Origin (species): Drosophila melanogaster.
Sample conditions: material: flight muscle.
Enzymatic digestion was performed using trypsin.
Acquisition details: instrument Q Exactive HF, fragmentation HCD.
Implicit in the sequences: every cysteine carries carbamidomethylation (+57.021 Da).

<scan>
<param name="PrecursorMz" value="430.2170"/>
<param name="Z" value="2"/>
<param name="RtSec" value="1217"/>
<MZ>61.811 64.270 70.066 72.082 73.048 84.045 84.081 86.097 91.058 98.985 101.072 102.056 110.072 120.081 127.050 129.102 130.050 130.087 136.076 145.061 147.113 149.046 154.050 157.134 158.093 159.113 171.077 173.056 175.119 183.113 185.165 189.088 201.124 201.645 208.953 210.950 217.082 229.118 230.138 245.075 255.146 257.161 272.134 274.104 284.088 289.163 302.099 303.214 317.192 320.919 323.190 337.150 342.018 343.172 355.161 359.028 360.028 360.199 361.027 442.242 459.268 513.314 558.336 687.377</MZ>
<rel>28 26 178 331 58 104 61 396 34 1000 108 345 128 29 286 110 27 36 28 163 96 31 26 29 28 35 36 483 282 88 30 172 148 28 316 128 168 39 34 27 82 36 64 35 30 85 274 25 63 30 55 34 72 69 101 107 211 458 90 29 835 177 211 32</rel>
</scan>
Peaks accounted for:
imm V 72.082
imm E-H2O 84.045
imm E 102.056
a2 145.061
y1-NH3 158.093
b2 173.056
y1 175.119
y4²⁺ 230.138
y2-NH3 272.134
a3 274.104
b3-H2O 284.088
y2 289.163
b3 302.099
y3-NH3 343.172
y3 360.199
y4-NH3 442.242
y4 459.268
y5 558.336
y6 687.377
Rank 1: GDEVVANR
P(correct): 99%
Next best: n/a
Chemical formula: C34H58N12O14
Share of listed intensity explained: 44%
From protein: Terribly reduced optic lobes, isoform BD (trol, A0ACD4DAU3)
Residues: 2192-2199
Residues the ladder does not order: G1-D2